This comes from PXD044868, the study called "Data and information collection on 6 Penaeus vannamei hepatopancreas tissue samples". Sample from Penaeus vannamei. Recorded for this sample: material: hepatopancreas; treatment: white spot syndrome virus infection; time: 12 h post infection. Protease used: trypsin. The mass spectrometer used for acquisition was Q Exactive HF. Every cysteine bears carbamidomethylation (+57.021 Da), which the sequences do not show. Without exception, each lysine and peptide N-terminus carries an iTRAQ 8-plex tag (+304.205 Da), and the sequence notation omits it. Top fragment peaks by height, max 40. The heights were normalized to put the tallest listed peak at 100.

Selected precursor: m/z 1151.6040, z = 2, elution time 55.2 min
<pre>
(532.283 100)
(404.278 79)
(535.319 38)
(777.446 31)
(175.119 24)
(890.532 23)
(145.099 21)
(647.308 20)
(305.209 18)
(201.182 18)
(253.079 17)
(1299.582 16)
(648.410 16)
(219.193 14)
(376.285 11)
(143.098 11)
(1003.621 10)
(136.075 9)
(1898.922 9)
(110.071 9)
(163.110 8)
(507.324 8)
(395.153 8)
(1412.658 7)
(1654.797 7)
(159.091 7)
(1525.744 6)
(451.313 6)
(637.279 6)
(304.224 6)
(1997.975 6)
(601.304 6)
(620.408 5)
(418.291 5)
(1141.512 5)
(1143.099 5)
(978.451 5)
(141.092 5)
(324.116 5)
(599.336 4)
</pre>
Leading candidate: VMIELLGTYTTEN[Deamidated]ASQAR 0.98
Mods: deamidation on N13 | Molecular formula: C92[13C]7H164N25[15N]O34S | Monoisotopic mass: 2301.1829 Da | Explained intensity: 71% | Bond coverage: 11 of 17 | Protein match: Eukaryotic translation initiation factor 3 subunit M (C7M84_014514, A0A3R7QHA0) | Position in protein: 189-206 | Taxon: Penaeus vannamei | Neutral mass: 2301.193 Da | Residues whose order the peaks leave open: G7-T8, T10-E12, A14-A17
Ions assigned: [(136.08, "immonium Y"), (175.12, "y1"), (376.29, "a1"), (404.28, "b1"), (507.32, "a2"), (532.28, "y5"), (535.32, "b2"), (620.41, "a3"), (647.31, "y6"), (648.41, "b3"), (777.45, "b4"), (890.53, "b5"), (978.45, "y9"), (1003.62, "b6"), (1141.51, "y10"), (1143.10, "parent-NH3 2+"), (1299.58, "y12"), (1412.66, "y13"), (1525.74, "y14"), (1654.80, "y15"), (1898.92, "y17")]